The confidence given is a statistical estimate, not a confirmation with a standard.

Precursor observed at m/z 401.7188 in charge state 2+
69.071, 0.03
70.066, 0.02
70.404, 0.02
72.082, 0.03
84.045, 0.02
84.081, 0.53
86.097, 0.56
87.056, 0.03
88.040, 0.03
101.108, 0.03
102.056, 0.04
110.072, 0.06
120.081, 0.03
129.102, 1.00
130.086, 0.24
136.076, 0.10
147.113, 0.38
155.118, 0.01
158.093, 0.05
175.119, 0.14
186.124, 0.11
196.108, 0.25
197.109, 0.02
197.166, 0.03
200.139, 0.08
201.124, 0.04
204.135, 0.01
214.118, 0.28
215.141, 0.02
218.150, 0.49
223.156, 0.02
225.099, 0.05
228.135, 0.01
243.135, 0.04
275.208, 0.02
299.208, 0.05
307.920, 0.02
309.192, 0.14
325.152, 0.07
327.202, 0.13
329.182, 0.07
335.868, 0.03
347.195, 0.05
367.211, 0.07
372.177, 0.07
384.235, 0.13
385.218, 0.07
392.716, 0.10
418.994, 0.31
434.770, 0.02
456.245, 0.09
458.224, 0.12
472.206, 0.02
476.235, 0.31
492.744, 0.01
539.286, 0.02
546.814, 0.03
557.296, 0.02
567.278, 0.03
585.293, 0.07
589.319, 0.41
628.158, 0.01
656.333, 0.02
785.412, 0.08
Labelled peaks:
84.05,E-H2O immonium
84.08,K-NH3 immonium
86.10,L/I immonium
101.11,K immonium
102.06,E immonium
129.10,y1-H2O
130.09,y1-NH3
147.11,y1
186.12,a2
196.11,b2-H2O
200.14,y2-H2O
201.12,y2-NH3
214.12,b2
215.14,IE-CO internal
218.15,y2
243.14,IE internal
299.21,a3
309.19,b3-H2O
327.20,b3
329.18,y3-H2O
347.20,y3
372.18,IEE internal
392.72,prec-H2O++
456.25,b4
458.22,y4-H2O
476.24,y4
557.30,a5
567.28,b5-H2O
585.29,b5
589.32,y5
Candidate: (fo)-GKIEEAK (0.90)
Molecular formula: C34H59N9O13 | Precursor mass error: -0.2 ppm | Explained intensity: 78% | Backbone bonds with an ion: 5 of 6 | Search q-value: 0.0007 | Precursor neutral mass: 801.423 Da | Order not shown by the fragments: G1-K2

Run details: Species: Flavobacterium johnsoniae. The sample: strain: CJ1827 (streptomycin-resistant derivative of ATCC 17061); material: cell lysate; medium: Casitone Yeast Extract (CYE); extract: anti-GFP co-immunoprecipitation after DSSO cross-linking. The peptides come from proteins digested with trypsin. Which instrument? Q Exactive Plus. Where isotope peaks gave a fragment's charge, it was converted to its singly charged m/z.